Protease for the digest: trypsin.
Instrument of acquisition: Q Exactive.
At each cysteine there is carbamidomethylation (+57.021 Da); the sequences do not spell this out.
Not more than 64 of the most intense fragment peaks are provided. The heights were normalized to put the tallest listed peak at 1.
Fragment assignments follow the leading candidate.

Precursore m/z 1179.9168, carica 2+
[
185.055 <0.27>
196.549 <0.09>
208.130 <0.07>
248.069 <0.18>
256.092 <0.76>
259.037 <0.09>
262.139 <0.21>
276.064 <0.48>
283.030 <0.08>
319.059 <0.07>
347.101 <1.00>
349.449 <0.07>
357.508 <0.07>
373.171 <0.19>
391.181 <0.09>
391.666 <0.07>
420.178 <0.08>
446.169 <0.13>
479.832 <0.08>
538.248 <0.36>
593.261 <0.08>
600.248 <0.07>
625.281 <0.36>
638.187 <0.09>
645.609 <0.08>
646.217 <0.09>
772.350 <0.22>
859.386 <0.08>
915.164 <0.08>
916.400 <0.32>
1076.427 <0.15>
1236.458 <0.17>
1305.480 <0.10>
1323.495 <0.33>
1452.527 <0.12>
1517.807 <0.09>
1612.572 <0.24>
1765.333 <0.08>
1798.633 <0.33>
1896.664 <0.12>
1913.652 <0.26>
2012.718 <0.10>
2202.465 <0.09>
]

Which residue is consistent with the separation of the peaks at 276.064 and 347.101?
The spacing of 71.037 matches alanine (A), whose residue mass is 71.037.

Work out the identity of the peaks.
262.14,y2
391.18,y3
538.25,y4
625.28,y5
772.35,y6
859.39,y7
916.40,y8
1076.43,y9
1236.46,y10
1323.50,y11
1452.53,y12
1612.57,y13
1798.63,y15
1913.65,y16
2012.72,y17
276.06,b2
347.10,b3
446.17,b4
373.17,y3-H2O
1305.48,y11-H2O
248.07,a2

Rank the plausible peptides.
DCAVDGECESCCGSFSFEDK
Conf.: 99%

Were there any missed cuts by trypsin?
No.